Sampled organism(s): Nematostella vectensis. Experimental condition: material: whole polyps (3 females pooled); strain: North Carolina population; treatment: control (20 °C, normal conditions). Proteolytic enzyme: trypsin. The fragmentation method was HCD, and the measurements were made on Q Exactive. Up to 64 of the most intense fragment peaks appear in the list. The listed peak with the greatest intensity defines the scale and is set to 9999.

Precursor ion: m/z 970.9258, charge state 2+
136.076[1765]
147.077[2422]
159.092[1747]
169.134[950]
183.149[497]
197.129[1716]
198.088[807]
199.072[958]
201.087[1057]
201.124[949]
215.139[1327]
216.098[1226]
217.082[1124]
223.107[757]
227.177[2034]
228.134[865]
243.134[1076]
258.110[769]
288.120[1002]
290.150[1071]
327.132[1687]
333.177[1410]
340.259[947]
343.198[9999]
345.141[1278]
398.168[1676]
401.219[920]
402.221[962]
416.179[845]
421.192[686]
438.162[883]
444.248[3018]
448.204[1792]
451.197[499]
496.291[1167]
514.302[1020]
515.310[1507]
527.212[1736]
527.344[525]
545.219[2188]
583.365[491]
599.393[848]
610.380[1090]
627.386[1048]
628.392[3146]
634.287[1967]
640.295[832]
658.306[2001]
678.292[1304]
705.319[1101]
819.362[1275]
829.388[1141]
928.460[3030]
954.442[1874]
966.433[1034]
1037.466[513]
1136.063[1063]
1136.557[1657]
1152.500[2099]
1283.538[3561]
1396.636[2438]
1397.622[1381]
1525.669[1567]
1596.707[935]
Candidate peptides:
  AGSEAEIMDAFNAWDKEG, near certain
Modified residues: none | Molecular formula: C83H121N21O31S | Calculated mass: 1939.8258 Da | Intensity explained: 38% | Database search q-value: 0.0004 | Protein match: EF-hand domain-containing protein (NEMVEDRAFT_v1g247005, A7SRU9) | Location: 75-92 | Neutral mass: 1939.837 Da | Stretches of unproven order: A1-S3, K16-G18
Fragment matches:
* 159.092 = Imm-W
* 198.088 = b3-H2O
* 216.098 = b3
* 288.120 = int(SEA)
* 327.132 = b4-H2O
* 333.177 = y3
* 345.141 = b4
* 398.168 = b5-H2O
* 416.179 = b5
* 448.204 = y4
* 527.212 = b6-H2O
* 545.219 = b6
* 634.287 = y5
* 640.295 = b7-H2O
* 658.306 = b7
* 705.319 = y6
* 819.362 = y7
* 966.433 = y8
* 1037.466 = y9
* 1152.500 = y10
* 1283.538 = y11
* 1396.636 = y12
* 1525.669 = y13
* 1596.707 = y14